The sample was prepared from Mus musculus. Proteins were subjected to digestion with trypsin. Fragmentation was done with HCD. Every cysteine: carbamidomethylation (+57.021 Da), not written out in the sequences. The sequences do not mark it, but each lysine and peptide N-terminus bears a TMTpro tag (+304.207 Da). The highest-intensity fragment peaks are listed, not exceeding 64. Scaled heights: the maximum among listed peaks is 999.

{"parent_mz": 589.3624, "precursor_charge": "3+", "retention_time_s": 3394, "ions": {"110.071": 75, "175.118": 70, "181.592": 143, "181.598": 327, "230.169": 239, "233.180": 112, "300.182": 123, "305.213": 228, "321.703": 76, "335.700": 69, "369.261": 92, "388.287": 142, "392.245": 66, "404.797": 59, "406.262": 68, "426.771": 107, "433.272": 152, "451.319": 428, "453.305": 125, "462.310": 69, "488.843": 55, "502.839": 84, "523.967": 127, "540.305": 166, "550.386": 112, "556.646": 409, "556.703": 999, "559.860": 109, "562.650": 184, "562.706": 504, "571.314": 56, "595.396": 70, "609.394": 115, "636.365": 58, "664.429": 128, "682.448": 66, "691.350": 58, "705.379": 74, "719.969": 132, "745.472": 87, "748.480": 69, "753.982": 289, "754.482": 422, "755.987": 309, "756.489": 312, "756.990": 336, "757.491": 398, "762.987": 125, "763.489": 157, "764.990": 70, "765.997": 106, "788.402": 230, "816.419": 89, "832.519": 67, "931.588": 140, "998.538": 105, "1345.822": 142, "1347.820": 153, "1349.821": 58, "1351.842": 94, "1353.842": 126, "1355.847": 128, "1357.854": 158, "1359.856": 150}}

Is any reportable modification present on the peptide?
Yes, this peptide has phosphorylation on S3.

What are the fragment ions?
y1 = 451.319; y2 = 550.386; y3 = 664.429; b1 2+ = 369.261; y5-H3PO4 = 832.519; y6-H3PO4 = 931.588; b3-H3PO4 2+ = 453.305; b4-H3PO4 2+ = 502.839; b5-H3PO4 2+ = 559.860; b6-H3PO4 2+ = 609.394; prec-H3PO4 3+ = 556.703; cleaved tag = 305.213

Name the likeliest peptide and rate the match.
KVS[+79.9663]VNVK, probability 0.99

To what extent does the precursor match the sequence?
Theoretical m/z = 589.3634, thus error = -1.7 ppm.

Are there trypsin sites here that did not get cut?
1 (after K1).

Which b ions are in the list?
b1.

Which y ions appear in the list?
y1, y2 and y3.